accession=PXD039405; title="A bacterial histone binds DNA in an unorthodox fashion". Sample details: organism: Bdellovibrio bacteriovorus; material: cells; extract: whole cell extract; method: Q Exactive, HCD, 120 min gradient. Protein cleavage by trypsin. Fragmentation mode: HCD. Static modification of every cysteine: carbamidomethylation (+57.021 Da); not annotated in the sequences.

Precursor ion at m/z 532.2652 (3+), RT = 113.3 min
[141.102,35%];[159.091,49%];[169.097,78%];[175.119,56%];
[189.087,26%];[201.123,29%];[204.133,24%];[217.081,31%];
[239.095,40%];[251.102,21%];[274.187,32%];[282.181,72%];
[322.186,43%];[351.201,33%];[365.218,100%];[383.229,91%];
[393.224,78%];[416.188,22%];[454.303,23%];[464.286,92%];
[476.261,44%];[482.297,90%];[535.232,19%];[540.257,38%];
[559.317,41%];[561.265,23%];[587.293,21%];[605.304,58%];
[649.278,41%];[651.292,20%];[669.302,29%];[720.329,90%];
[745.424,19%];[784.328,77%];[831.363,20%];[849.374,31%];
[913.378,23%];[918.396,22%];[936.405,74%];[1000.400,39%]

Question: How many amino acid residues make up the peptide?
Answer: Its length is 14 residues.

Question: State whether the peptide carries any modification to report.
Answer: Yes; oxidation on M11.

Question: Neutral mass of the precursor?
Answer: 1593.774 Da, from (m/z − 1.00728) × 3.

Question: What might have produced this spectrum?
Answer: PALTVLSEDEM[Oxidation]AFR, probability 0.99

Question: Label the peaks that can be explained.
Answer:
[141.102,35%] a2;[159.091,49%] ?;[169.097,78%] b2;[175.119,56%] y1;
[189.087,26%] internal SE-CO;[201.123,29%] internal TV;[204.133,24%] ?;[217.081,31%] internal SE;
[239.095,40%] ?;[251.102,21%] ?;[274.187,32%] ?;[282.181,72%] b3;
[322.186,43%] y2;[351.201,33%] ?;[365.218,100%] b4-H2O;[383.229,91%] b4;
[393.224,78%] y3;[416.188,22%] ?;[454.303,23%] a5;[464.286,92%] b5-H2O;
[476.261,44%] y4-CH4SO;[482.297,90%] b5;[535.232,19%] ?;[540.257,38%] y4;
[559.317,41%] ?;[561.265,23%] ?;[587.293,21%] ?;[605.304,58%] y5-CH4SO;
[649.278,41%] ?;[651.292,20%] y5-H2O;[669.302,29%] y5;[720.329,90%] y6-CH4SO;
[745.424,19%] ?;[784.328,77%] y6;[831.363,20%] ?;[849.374,31%] y7-CH4SO;
[913.378,23%] y7;[918.396,22%] ?;[936.405,74%] y8-CH4SO;[1000.400,39%] y8

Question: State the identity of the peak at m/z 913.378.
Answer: m/z 913.378 is identified as y7, representing the last 7 residues (EDEMAFR), charge 1+.